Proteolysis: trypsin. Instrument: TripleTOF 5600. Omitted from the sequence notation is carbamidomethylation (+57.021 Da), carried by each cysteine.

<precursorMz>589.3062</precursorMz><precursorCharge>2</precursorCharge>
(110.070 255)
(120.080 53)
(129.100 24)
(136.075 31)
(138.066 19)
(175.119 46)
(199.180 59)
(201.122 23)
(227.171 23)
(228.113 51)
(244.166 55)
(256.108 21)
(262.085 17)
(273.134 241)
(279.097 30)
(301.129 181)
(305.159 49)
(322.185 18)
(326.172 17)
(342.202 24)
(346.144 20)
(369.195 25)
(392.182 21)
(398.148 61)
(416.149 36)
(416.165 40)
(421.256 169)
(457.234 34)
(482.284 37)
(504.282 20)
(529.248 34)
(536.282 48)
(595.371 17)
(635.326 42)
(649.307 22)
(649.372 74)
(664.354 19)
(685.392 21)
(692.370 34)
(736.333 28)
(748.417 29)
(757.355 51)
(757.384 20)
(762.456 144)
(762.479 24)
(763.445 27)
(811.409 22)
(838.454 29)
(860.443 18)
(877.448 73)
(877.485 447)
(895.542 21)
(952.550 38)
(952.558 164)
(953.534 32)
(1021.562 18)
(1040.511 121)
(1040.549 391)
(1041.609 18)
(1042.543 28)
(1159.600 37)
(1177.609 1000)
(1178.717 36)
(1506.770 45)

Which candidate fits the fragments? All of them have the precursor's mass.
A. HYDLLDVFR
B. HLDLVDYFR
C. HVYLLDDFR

Best fit: A
Ion types: b and y; matched: 12 for A, 3 for B and 3 for C.

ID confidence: high, 99%
Fragment assignments: immonium H at 110.070, immonium F at 120.080, immonium Y at 136.075, y1 at 175.119, a2 at 273.134, internal YD at 279.097, b2 at 301.129, y2-NH3 at 305.159, y2 at 322.185, internal DLL at 342.202, internal YDL at 392.182, b3-H2O at 398.148, b3 at 416.149, y3 at 421.256, b4 at 529.248, y4 at 536.282, y5 at 649.372, b6 at 757.355, y6 at 762.456, y7-NH3 at 860.443, y7 at 877.485, y8 at 1040.549, prec at 1177.609